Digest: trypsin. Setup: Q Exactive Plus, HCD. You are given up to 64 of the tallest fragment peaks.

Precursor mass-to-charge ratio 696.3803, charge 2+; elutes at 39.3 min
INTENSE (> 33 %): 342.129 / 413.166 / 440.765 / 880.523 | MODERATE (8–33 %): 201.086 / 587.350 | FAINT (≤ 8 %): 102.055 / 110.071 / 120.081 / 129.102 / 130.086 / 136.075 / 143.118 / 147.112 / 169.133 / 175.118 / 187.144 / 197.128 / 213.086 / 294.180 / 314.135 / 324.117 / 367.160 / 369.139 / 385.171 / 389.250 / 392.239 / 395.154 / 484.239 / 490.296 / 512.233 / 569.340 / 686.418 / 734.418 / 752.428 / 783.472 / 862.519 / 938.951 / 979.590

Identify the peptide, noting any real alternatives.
{"[-17.0265]-QTEAVPPVPTK[+114.0429]K": "secure"}

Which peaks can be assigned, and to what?
y(1) (147.112), y(2) (389.250), y(3) (490.296), y(4) (587.350), y(5) (686.418), y(6) (783.472), y(6)^2+ (392.239), y(7) (880.523), y(7)^2+ (440.765), y(8) (979.590), b(2) (213.086), b(3) (342.129), b(4) (413.166), b(5) (512.233), y(1)-H2O (129.102), y(1)-NH3 (130.086), y(4)-H2O (569.340), y(7)-H2O (862.519), b(3)-H2O (324.117), b(4)-H2O (395.154), a(3) (314.135), a(4) (385.171), a(5) (484.239), int. VP-CO (169.133), int. VP (197.128), int. EA (201.086), int. VPP (294.180), int. PPVPTK[+114.0429] (734.418), immonium E (102.055)

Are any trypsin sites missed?
None present.

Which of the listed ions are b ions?
b2, b3, b4 and b5.

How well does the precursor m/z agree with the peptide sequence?
m/z calculated: 696.3801. Resulting error: +0.3 ppm.

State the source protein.
Probable elongation factor 1-gamma 2 (At1g57720, Q9FVT2), residues 208 to 219; it is shared, with other genes numbering 3.